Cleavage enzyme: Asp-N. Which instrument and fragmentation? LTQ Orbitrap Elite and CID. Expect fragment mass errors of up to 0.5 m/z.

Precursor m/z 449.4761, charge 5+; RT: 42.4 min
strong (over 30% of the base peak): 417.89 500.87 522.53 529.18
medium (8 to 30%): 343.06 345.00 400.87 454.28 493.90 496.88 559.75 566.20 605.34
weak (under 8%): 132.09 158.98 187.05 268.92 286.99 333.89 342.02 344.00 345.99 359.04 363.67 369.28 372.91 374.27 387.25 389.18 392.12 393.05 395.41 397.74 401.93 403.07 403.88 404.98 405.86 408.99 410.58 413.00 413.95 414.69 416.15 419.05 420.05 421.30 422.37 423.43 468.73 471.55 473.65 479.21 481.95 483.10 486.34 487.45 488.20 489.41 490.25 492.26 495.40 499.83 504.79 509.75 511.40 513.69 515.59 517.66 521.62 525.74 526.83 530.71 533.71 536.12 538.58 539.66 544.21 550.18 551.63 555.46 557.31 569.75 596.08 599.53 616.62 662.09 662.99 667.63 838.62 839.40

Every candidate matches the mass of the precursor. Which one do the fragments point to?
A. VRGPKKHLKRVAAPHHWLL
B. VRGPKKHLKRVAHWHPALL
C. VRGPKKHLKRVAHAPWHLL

VRGPKKHLKRVAAPHHWLL (A).

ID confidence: high, 95%
Explained peaks:
mz,ion
158.98,immonium W
400.87,y10+++
522.53,y9++
559.75,b15+++
605.34,b16+++